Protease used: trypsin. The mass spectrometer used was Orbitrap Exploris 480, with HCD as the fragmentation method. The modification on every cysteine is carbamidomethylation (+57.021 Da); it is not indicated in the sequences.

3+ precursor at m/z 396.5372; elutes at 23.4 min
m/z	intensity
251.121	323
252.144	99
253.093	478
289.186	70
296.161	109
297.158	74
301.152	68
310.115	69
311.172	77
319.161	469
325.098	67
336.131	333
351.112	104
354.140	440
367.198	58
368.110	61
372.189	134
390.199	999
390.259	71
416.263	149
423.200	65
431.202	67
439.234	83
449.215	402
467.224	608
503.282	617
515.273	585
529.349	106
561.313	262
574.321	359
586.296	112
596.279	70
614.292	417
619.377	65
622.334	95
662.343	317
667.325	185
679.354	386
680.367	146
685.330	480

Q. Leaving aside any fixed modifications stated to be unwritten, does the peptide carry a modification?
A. No modifications to list.

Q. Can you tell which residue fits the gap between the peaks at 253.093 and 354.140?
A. Taking the difference yields 101.047, in agreement with threonine (T), residue mass 101.048.

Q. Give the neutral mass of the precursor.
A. Take the m/z, subtract 1.00728, multiply what remains by 3, and you get 1186.590 Da.

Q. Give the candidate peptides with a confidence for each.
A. DHTLFALADGK
Certainty: probable

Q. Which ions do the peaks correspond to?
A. 252.14: y5 2+; 253.09: b2; 301.15: y3-H2O; 319.16: y3; 336.13: b3-H2O; 354.14: b3; 372.19: y4-H2O; 390.20: y4; 449.22: b4-H2O; 467.22: b4; 503.28: y5; 574.32: y6; 586.30: a5; 596.28: b5-H2O; 614.29: b5; 667.33: b6-H2O; 685.33: b6

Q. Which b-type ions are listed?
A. b2, b3, b4, b5 and b6.